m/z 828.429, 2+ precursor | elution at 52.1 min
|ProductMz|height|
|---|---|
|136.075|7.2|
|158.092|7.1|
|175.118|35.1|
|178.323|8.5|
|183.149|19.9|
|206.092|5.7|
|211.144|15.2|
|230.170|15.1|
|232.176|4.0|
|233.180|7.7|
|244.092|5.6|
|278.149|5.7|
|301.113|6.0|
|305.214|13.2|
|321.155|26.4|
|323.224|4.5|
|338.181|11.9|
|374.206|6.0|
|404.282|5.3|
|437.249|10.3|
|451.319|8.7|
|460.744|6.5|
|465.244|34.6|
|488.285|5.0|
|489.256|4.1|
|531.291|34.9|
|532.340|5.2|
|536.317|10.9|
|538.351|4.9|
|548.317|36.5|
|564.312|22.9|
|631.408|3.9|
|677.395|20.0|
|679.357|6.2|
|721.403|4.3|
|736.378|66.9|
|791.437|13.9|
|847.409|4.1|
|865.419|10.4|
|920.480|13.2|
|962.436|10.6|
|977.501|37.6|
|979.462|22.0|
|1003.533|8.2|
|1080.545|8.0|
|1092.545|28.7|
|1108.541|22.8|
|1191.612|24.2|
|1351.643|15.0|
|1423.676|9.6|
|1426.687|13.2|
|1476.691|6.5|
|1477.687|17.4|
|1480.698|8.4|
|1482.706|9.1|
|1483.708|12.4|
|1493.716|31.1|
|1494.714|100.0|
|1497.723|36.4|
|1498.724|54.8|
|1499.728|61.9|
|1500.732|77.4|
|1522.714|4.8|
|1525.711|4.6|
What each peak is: 736.38 -> y6; 977.50 -> b6; 548.32 -> y4; 175.12 -> y1; 531.29 -> y4-NH3; 465.24 -> b1; 1092.55 -> y9; 321.16 -> y2-NH3; 1191.61 -> y10; 564.31 -> b2; 1108.54 -> b7; 979.46 -> y8; 677.40 -> b3; 183.15 -> int(PI-CO); 211.14 -> int(PI); 791.44 -> b4; 920.48 -> b5; 305.21 -> intact tag; 338.18 -> y2; 536.32 -> a2; 962.44 -> y8-NH3; 865.42 -> y7; 437.25 -> a1; 1080.55 -> a7; 136.08 -> imm(Y); 158.09 -> y1-NH3; 679.36 -> y5; 374.21 -> int(PIY); 301.11 -> int(NEG); 244.09 -> int(NE); 847.41 -> y7-H2O
Candidate peptides:
1) [TMTpro]-C[Carbamidomethyl]VLNEGMPIYR | 99%
Formula: C66[13C]7H119N17[15N]2O20S2
Calculated monoisotopic mass: 1654.8496 Da
Cleavages seen: 9 of 10
Source protein: DnaJ homolog subfamily A member 1 (DNAJA1, P31689)

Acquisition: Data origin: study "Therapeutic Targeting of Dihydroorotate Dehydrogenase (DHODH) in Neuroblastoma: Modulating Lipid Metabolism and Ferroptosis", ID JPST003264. This sample is of Homo sapiens origin. Cells lysed in SDC/SLS phase-transfer buffer, reduced, alkylated, Lys-C/trypsin digested, TMTpro 18-plex labelled, pooled, high-pH reversed-phase fractionated into 8 fractions; nano-LC C18 50 min gradient, Orbitrap Fusion Lumos DDA HCD MS2. Conditions of this sample: strain: SK-N-BE(2)C; material: cells; medium: DMEM with 10% fetal bovine serum; mixed conditions: Regorafenib vs DMSO vehicle, DHODH shRNA knockdown vs LacZ control; fraction: fraction 7. Cleavage enzyme: trypsin. Acquisition details: instrument Orbitrap Fusion Lumos, fragmentation HCD.